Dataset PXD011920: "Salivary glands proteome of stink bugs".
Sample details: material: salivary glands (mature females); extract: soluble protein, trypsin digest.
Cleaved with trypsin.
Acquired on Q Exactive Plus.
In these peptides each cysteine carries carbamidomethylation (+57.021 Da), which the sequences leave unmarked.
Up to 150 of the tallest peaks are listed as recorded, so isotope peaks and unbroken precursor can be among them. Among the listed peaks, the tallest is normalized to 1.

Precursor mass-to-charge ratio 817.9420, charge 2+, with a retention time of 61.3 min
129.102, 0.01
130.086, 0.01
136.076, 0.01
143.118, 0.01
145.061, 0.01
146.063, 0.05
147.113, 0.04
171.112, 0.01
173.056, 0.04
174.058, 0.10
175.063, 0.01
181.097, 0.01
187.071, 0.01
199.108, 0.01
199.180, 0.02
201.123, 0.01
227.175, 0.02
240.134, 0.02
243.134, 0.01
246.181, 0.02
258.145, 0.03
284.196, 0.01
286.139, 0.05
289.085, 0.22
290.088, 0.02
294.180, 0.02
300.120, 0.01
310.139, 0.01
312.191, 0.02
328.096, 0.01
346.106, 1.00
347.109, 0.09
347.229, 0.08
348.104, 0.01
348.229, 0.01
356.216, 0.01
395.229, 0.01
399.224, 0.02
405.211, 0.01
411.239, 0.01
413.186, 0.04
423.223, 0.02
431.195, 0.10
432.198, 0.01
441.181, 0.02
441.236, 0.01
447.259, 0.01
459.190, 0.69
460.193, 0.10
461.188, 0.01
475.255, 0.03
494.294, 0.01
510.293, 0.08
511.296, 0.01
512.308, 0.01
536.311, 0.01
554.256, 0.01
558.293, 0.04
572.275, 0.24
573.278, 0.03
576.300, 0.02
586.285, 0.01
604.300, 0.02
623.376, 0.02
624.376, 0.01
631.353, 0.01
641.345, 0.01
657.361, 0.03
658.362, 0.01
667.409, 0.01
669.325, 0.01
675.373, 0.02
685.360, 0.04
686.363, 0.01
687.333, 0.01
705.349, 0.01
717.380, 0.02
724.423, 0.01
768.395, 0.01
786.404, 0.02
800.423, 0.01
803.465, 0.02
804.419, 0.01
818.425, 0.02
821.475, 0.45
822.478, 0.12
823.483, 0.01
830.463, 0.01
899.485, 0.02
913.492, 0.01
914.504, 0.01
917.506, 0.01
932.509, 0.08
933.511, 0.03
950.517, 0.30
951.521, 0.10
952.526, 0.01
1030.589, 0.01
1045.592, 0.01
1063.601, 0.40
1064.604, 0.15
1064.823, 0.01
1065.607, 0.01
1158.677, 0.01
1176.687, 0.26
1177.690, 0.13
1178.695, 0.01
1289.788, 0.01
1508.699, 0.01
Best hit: [+42.0106]-MDGLLLEPTLYTVK
ID confidence: confident
Runners-up: none in contention
PTMs: acetylation on the N-terminus; Elemental formula: C75H123N15O23S; Error: +3.5 ppm; Bonds covered: 13 of 13; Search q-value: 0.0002; Residues whose order the peaks leave open: none
Peaks accounted for: [(129.102, "y1-H2O+"), (130.086, "y1-NH3+"), (136.076, "imm. Y"), (143.118, "internal GL-CO"), (145.061, "internal DG-CO"), (146.063, "a1+"), (147.113, "y1+"), (171.112, "internal GL"), (173.056, "internal DG"), (174.058, "b1+"), (175.063, "b1+ 13C"), (181.097, "internal PT-H2O"), (199.108, "internal PT"), (199.180, "internal LL-CO"), (201.123, "internal TV"), (227.175, "internal LL"), (243.134, "internal LE"), (246.181, "y2+"), (284.196, "internal GLL"), (286.139, "internal DGL"), (289.085, "b2+"), (290.088, "b2+ 13C"), (294.180, "internal PTL-H2O"), (312.191, "internal PTL"), (328.096, "b3-H2O+"), (346.106, "b3+"), (347.109, "b3+ 13C"), (347.229, "y3+"), (348.229, "y3+ 13C"), (356.216, "internal LLE"), (399.224, "internal DGLL"), (411.239, "y7++"), (431.195, "a4+"), (432.198, "a4+ 13C"), (441.181, "b4-H2O+"), (441.236, "internal LEPT"), (459.190, "b4+"), (460.193, "b4+ 13C"), (475.255, "internal PTLY"), (510.293, "y4+"), (511.296, "y4+ 13C"), (572.275, "b5+"), (573.278, "b5+ 13C"), (576.300, "internal PTLYT"), (623.376, "y5+"), (624.376, "y5+ 13C"), (657.361, "a6+"), (658.362, "a6+ 13C"), (675.373, "internal PTLYTV"), (685.360, "b6+"), (686.363, "b6+ 13C"), (724.423, "y6+"), (803.465, "y7-H2O+"), (821.475, "y7+"), (822.478, "y7+ 13C"), (823.483, "y7+ 13C2"), (932.509, "y8-H2O+"), (933.511, "y8-H2O+ 13C"), (950.517, "y8+"), (951.521, "y8+ 13C"), (952.526, "y8+ 13C2"), (1045.592, "y9-H2O+"), (1063.601, "y9+"), (1064.604, "y9+ 13C"), (1065.607, "y9+ 13C2"), (1158.677, "y10-H2O+"), (1176.687, "y10+"), (1177.690, "y10+ 13C"), (1178.695, "y10+ 13C2")]